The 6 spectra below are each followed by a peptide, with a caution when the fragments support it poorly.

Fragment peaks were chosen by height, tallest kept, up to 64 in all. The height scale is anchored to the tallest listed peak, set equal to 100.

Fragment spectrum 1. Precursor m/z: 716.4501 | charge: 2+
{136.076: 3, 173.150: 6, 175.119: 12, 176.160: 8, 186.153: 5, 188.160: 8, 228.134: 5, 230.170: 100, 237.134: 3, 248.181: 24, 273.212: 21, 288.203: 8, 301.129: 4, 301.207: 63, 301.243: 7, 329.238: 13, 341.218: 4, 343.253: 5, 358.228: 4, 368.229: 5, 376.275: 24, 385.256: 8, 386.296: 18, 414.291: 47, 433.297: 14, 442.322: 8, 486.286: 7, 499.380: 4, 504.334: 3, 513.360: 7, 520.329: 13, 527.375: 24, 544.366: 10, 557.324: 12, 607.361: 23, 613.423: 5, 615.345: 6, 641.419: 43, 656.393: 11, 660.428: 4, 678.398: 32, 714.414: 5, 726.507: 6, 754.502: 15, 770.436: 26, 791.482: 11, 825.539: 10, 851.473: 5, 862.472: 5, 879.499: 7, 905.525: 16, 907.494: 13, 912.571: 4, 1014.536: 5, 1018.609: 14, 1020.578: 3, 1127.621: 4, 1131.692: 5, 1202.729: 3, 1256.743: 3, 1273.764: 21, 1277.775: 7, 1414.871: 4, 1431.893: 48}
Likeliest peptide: unassigned

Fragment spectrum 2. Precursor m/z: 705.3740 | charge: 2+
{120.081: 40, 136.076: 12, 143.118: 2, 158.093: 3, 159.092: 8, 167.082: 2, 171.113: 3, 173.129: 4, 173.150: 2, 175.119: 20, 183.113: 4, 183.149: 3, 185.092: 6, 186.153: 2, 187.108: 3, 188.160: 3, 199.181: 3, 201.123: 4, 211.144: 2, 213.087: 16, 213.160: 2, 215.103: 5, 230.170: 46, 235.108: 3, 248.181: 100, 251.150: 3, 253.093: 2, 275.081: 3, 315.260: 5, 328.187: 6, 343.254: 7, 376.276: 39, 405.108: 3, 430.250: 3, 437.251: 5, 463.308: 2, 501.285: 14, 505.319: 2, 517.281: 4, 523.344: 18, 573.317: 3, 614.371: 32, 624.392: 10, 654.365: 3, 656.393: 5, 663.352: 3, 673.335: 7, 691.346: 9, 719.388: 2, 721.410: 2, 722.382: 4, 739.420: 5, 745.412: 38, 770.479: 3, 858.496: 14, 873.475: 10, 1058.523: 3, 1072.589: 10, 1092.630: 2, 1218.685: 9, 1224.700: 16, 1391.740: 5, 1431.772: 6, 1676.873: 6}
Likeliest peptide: no reliable match

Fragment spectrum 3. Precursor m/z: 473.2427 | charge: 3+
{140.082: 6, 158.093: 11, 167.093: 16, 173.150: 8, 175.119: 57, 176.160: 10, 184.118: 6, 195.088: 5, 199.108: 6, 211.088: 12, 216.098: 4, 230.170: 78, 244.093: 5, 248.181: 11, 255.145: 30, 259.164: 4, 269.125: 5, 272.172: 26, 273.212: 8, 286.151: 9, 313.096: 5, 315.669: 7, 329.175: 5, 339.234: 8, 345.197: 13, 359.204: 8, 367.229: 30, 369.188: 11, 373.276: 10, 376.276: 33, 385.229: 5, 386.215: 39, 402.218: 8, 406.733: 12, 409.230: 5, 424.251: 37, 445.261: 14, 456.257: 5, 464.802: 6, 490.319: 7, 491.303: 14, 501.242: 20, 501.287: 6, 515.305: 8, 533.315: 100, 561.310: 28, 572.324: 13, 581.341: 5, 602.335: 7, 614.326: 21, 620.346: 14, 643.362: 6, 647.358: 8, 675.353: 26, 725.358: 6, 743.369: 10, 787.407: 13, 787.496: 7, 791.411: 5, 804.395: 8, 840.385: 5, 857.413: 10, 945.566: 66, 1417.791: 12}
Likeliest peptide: no confident match

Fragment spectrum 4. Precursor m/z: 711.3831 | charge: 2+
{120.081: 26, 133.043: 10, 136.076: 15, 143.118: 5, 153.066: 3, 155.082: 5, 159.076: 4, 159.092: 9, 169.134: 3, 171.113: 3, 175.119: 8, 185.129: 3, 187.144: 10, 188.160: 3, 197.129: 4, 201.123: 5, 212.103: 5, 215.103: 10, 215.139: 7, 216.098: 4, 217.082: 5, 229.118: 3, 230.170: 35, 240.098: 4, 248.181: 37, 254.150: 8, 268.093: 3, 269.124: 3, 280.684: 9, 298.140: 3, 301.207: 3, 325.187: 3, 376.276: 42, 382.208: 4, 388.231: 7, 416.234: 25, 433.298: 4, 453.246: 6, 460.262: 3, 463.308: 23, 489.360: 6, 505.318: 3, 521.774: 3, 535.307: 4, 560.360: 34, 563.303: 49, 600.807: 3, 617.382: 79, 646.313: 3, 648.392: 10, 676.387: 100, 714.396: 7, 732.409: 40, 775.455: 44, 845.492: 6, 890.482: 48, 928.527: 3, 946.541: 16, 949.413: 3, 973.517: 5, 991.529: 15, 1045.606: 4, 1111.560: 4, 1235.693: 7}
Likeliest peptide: none found

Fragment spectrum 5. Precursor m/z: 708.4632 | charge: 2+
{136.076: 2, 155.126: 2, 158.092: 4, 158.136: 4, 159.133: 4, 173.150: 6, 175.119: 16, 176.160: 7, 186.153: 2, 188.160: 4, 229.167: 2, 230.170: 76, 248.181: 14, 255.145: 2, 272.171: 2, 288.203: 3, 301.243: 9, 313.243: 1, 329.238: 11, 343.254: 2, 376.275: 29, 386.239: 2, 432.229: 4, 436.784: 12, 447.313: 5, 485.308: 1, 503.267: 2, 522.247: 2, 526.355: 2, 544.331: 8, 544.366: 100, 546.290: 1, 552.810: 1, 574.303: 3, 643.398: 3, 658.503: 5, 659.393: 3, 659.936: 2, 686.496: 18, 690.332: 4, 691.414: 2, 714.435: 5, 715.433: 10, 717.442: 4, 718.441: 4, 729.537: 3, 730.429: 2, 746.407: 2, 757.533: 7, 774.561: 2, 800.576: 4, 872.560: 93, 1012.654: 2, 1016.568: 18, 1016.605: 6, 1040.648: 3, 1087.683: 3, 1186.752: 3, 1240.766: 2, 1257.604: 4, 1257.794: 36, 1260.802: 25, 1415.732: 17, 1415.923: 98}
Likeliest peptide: (+229.16)-VK(+229.16)ADPAK(+229.16) (strong)
Modifications: a TMT 6/10/11-plex tag on the N-terminus, a TMT 6/10/11-plex tag on K2 and a TMT 6/10/11-plex tag on K7 | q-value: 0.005
Ion assignments: 544.37: y3, 1415.92: parent, 872.56: b4, 230.17: cleaved tag, 376.28: y1, 686.50: b2, 436.78: b4++, 329.24: b1, 301.24: a1, 544.33: internal K(+229.16)AD, 757.53: b3, 447.31: y2, 658.50: a2, 729.54: a3, 1040.65: b6, 1087.68: y6, 659.39: y4, 730.43: y5, 526.36: y3-H2O, 1012.65: a6, 485.31: b5++

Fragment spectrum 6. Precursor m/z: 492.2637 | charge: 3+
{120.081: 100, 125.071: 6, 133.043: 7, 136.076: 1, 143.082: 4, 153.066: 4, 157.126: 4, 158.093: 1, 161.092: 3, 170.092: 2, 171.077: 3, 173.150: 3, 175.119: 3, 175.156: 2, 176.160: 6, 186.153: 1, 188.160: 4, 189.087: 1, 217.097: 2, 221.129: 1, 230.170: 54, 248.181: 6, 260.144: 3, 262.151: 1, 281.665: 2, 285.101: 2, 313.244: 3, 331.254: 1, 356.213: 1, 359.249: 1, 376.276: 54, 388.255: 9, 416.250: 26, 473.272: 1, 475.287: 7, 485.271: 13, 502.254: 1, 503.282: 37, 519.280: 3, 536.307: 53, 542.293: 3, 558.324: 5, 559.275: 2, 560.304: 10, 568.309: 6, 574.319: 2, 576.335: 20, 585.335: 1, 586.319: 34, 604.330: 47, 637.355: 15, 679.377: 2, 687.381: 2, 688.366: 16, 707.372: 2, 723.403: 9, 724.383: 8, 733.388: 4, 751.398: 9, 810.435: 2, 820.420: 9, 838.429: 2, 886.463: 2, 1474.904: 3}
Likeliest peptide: none found

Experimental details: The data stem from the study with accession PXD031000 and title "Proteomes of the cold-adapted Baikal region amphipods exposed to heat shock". Experimental condition: organism: Eulimnogammarus cyaneus; material: whole body; mixed conditions: heat shock (24.6 °C, 24 h), control 6 °C before and after exposition, pooled reference. enzyme=trypsin. Mass spectrometer: Q Exactive. Processing: isotope clusters collapsed and converted to charge 1; other peaks left as measured.